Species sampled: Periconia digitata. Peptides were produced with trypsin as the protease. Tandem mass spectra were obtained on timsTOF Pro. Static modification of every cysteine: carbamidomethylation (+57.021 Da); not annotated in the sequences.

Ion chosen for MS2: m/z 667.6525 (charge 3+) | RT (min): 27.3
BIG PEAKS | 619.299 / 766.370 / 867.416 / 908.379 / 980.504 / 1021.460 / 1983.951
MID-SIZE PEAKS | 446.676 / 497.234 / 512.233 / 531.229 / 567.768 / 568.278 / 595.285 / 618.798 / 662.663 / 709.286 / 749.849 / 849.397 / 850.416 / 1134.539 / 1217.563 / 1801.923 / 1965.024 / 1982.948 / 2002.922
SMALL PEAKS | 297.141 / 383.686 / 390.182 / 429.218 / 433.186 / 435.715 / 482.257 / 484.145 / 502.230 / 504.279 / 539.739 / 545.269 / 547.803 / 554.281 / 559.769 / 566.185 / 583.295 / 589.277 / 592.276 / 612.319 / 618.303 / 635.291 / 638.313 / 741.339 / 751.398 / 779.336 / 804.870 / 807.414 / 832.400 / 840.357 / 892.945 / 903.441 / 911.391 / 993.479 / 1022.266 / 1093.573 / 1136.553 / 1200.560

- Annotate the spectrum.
  504.279 = y4 | 619.299 = y5 | 766.370 = y6 | 383.686 = y6++ | 867.416 = y7 | 980.504 = y8 | 1093.573 = y9 | 297.141 = b5++ | 779.336 = b7 | 908.379 = b8 | 1021.460 = b9 | 1134.539 = b10 | 567.768 = b10++ | 618.303 = b11++ | 849.397 = y7-H2O | 502.230 = b9-H2O++ | 1217.563 = b11-H2O | 804.870 = b14-H2O++

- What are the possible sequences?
  AQQHQGEELLTFDETVR
ID confidence: 99%

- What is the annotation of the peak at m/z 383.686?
  The ion observed at m/z 383.686 is y6++. It represents the last 6 residues (FDETVR), charge 2+.

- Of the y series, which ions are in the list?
  y4, y5, y6, y7, y8 and y9.